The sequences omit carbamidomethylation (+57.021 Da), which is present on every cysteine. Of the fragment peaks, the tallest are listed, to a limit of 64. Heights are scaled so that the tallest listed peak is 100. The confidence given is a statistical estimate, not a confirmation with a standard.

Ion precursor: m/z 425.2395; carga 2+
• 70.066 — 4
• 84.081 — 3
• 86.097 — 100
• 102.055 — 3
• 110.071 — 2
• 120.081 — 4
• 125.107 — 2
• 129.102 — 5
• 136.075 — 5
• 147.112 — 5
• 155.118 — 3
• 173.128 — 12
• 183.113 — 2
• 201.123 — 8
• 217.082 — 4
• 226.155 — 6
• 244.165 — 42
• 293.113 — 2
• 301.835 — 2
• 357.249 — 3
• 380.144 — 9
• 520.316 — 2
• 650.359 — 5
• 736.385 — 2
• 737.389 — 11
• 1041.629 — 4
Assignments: 147.112 -> y1, 244.165 -> y2, 357.249 -> y3, 520.316 -> y4, 736.385 -> y6, 201.123 -> b2, 129.102 -> y1-18, 226.155 -> y2-18, 183.113 -> b2-18, 173.128 -> a2, 217.082 -> internal SE, 293.113 -> internal EY, 380.144 -> internal SEY, 70.066 -> Imm-P, 84.081 -> Imm-K-17, 86.097 -> Imm-L/I, 102.055 -> Imm-E, 136.075 -> Imm-Y
Call: LSEYLPK (0.99)
Modified residues: none | Calculated monoisotopic mass: 848.4644 Da | Mass error: +0.1 ppm | Bonds covered: 6 of 6 | Protein's organism: Sordaria macrospora | Order not shown by the fragments: none

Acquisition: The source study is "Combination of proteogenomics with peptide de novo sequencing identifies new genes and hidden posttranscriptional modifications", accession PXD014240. Sample source (organism): Sordaria macrospora. Sample conditions: strain: R19027 (wild type); genotype: wild type; genome: PRJNA391581; material: mycelium; time: 7 days; medium: BMM liquid medium; method: trypsin digestion, pH 8. The protease used was trypsin.